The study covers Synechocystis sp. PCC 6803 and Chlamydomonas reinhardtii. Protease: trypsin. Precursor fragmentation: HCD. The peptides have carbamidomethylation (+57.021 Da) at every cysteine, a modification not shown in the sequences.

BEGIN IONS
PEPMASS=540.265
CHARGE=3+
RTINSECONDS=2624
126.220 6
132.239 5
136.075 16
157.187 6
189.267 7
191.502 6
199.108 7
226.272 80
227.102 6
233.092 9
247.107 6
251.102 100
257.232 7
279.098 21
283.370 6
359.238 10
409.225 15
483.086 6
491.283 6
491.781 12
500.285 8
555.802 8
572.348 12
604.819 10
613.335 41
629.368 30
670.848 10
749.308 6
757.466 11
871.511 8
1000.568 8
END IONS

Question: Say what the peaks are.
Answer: 136.08: imm(Y) | 199.11: int. PE-CO | 227.10: int. PE | 251.10: a2 | 279.10: b2 | 359.24: y3 | 409.23: y11³⁺ | 491.78: y9-NH3²⁺ | 500.29: y9²⁺ | 555.80: y10-H2O²⁺ | 572.35: y5 | 604.82: y11-NH3²⁺ | 613.34: y11²⁺ | 629.37: y6 | 670.85: y12²⁺ | 757.47: y7 | 871.51: y8

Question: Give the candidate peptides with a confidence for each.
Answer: {"DYDPEQNKGNVLAR": "99%"}